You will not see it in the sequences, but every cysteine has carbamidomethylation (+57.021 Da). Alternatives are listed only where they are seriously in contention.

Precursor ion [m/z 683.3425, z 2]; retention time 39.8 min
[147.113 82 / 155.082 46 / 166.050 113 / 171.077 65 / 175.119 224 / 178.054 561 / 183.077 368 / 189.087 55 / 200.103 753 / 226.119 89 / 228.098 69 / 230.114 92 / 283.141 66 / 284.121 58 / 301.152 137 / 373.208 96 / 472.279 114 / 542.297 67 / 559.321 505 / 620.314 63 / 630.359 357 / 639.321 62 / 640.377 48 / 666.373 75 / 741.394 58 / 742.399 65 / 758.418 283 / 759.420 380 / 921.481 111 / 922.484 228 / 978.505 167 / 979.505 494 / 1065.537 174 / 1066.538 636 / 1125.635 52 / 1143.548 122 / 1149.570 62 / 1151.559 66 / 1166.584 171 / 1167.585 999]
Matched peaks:
* 175.119 = y(1) +R
* 559.321 = y(5)
* 630.359 = y(6) +A
* 758.418 = y(7) +Q
* 921.481 = y(8) +Y
* 978.505 = y(9) +G
* 1065.537 = y(10) +S
* 1166.584 = y(11) +T
* 200.103 = b(2) +AQ
* 301.152 = b(3) +T
* 542.297 = y(5)-NH3
* 741.394 = y(7)-NH3
* 183.077 = b(2)-NH3
* 283.141 = b(3)-H2O
* 171.077 = int(TS-H2O)
* 189.087 = int(TS)
* 230.114 = int(QT)
Possible peptides:
1. AQTSGYQAPTSVR: high
Mods: none
Theoretical neutral mass: 1364.6684 Da
Cleavages seen: 8 of 12
Observed mass: 1364.670 Da
Order taken from the database: A1-Q2, P9-V12

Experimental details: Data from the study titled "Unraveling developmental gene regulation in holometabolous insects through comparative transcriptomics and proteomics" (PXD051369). The sample was sourced from Bombyx mori. The sample: material: whole animal; time: pupa, day 3 post-pupation; stage: pupa. Digestion was done with trypsin. The spectra come from Orbitrap Exploris 480, and fragmentation was by HCD.